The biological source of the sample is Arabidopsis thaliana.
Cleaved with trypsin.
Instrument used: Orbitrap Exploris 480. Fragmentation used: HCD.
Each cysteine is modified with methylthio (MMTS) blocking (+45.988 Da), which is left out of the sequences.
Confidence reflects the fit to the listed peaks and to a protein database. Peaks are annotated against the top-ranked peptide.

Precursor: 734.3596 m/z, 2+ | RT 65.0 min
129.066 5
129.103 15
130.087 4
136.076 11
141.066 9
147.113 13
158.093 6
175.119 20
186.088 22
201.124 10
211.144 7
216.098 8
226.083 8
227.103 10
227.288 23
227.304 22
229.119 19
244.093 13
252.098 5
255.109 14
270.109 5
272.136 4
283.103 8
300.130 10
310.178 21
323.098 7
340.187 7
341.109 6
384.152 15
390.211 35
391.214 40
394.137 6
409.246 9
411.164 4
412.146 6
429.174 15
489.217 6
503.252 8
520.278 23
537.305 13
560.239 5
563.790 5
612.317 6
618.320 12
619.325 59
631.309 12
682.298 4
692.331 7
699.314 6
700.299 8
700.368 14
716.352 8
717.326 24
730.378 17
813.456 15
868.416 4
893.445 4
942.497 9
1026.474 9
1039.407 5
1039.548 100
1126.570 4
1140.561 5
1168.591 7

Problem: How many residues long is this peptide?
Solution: 13 amino acid residues.

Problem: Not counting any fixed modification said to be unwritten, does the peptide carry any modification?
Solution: None to report.

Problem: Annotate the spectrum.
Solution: 147.113 [y1 +K] | 310.178 [y2 +Y] | 409.246 [y3 +V] | 537.305 [y4 +Q] | 700.368 [y5 +Y] | 813.456 [y6 +L] | 942.497 [y7 +E] | 1039.548 [y8 +P] | 520.278 [y8²⁺] | 1168.591 [y9 +E] | 186.088 [b3 +GGA] | 300.130 [b4 +N] | 429.174 [b5 +E] | 129.103 [y1-H2O] | 130.087 [y1-NH3] | 283.103 [b4-NH3] | 411.164 [b5-H2O] | 412.146 [b5-NH3] | 158.093 [a3] | 272.136 [a4] | 340.187 [int. PEL] | 503.252 [int. PELY] | 631.309 [int. PELYQ] | 730.378 [int. PELYQV] | 136.076 [Imm-Y]

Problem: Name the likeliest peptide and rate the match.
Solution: GGANEPELYQVYK, confident, 99%

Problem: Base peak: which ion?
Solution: Ion y8 is the peak at m/z 1039.548: the last 8 residues (PELYQVYK), charge 1+.

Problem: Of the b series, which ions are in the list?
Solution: b3, b4 and b5.

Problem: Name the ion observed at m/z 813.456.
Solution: m/z 813.456 is assigned as y6, that is, the last 6 residues (LYQVYK), charge 1+.